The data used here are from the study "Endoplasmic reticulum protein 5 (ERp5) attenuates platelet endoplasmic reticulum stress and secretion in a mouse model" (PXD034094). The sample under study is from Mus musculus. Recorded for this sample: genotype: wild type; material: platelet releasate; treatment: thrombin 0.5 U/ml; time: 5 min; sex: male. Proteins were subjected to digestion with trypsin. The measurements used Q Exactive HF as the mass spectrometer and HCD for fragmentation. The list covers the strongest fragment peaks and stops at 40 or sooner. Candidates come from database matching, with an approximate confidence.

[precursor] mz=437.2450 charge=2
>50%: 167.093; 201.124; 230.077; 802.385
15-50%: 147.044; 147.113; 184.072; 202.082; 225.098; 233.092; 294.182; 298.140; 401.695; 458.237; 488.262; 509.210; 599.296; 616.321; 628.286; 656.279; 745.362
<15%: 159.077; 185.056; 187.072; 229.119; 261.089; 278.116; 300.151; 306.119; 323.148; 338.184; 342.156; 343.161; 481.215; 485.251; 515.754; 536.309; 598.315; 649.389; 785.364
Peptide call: SHIFIEK (35%)
Measured neutral mass: 872.475 Da
What each peak is: y1+ = 147.113 | b2+ = 225.098 | b3+ = 338.184 | b4+ = 485.251 | y4+ = 536.309 | y5+ = 649.389